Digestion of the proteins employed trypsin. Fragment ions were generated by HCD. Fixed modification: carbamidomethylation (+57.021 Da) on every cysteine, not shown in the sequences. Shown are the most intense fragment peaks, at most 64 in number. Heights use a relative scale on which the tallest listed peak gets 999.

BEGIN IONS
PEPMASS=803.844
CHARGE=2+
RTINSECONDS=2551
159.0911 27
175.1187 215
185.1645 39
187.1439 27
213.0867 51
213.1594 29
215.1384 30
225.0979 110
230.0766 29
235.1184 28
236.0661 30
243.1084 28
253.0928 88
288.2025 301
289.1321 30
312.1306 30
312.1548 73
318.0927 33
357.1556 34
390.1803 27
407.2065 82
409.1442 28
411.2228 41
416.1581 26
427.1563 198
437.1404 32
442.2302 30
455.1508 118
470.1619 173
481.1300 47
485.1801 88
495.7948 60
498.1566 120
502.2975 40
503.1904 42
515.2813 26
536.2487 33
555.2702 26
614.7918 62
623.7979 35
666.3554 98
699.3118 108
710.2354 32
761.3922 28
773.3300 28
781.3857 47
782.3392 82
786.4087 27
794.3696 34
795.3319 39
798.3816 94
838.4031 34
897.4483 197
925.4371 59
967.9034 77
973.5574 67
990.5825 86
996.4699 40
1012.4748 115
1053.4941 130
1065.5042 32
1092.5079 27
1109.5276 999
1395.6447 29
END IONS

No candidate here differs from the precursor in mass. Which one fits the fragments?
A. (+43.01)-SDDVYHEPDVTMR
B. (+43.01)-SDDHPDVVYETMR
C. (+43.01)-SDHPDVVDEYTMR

B

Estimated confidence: 99%
Peak labels:
  175.1187 y1
  213.0867 int PD
  225.0979 int DH-CO
  235.1184 int HP
  253.0928 int DH
  289.1321 y2-NH3
  312.1548 int PDV
  390.1803 y3-NH3
  407.2065 y3
  411.2228 int PDVV
  470.1619 a4
  498.1566 b4
  536.2487 y4
  555.2702 y9^2
  614.7918 y10-H2O^2
  623.7979 y10^2
  699.3118 y5
  710.2354 b6
  795.3319 prec-NH3^2
  798.3816 y6
  897.4483 y7
  1012.4748 y8
  1092.5079 y9-NH3
  1109.5276 y9